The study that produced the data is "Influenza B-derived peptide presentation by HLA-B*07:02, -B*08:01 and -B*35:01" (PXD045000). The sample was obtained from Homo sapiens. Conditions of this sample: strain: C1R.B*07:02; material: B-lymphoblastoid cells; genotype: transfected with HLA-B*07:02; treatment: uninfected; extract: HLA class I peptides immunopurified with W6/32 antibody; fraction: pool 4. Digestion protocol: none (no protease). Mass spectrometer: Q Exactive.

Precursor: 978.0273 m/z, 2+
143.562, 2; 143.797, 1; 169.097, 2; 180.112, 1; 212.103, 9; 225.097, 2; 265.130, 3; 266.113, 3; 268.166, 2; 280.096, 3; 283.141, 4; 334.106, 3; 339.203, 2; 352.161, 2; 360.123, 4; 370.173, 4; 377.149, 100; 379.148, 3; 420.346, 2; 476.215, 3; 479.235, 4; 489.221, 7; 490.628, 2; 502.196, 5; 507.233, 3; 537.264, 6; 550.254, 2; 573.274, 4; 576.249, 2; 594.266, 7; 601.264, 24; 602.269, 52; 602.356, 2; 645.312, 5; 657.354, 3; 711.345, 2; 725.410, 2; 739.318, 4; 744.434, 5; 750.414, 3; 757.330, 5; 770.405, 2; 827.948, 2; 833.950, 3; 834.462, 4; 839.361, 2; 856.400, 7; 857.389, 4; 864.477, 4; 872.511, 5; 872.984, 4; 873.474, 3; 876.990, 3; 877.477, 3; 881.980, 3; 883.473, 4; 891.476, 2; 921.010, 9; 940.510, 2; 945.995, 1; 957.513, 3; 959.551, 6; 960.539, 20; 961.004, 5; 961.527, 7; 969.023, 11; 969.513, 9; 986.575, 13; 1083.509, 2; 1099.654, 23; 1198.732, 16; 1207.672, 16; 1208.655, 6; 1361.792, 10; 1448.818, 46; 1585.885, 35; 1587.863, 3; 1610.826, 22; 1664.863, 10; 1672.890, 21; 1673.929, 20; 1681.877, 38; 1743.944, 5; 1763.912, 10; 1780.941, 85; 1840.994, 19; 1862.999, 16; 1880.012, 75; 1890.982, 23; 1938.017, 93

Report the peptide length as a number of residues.
Length: 19 residues.

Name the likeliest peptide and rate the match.
NPASHSYVLNKTRAAAVVG - 99%

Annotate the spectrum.
y8 = 744.434; y10 +NK = 986.575; y11 +L = 1099.654; y12 +V = 1198.732; y13 +Y = 1361.792; y14 +S = 1448.818; y15 +H = 1585.885; y16 +S = 1672.890; y17 +A = 1743.944; y18 +P = 1840.994; y18^2+ = 921.010; b2 +NP = 212.103; b3 +A = 283.141; b4 +S = 370.173; b5 +H = 507.233; b6 +S = 594.266; b7 +Y = 757.330; b8 +V = 856.400; b10 +LN = 1083.509; b14^2+ = 770.405; b15 +A = 1610.826; b16 +A = 1681.877; b17 +V = 1780.941; b18 +V = 1880.012; b18^2+ = 940.510; y16-18^2+ = 827.948; b3-18 = 265.130; b3-17 = 266.113; b4-18 = 352.161; b5-18 = 489.221; b6-18 = 576.249; b7-18 = 739.318; b8-17 = 839.361; b16-17 = 1664.863; b17-17 = 1763.912; b17-18^2+ = 881.980; b18-17 = 1862.999; a5 = 479.235; precursor-18^2+ = 969.023; precursor-17^2+ = 969.513; int PA = 169.097; int SH = 225.097

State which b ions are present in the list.
b2, b3, b4, b5, b6, b7, b8, b10, b14, b15, b16, b17 and b18.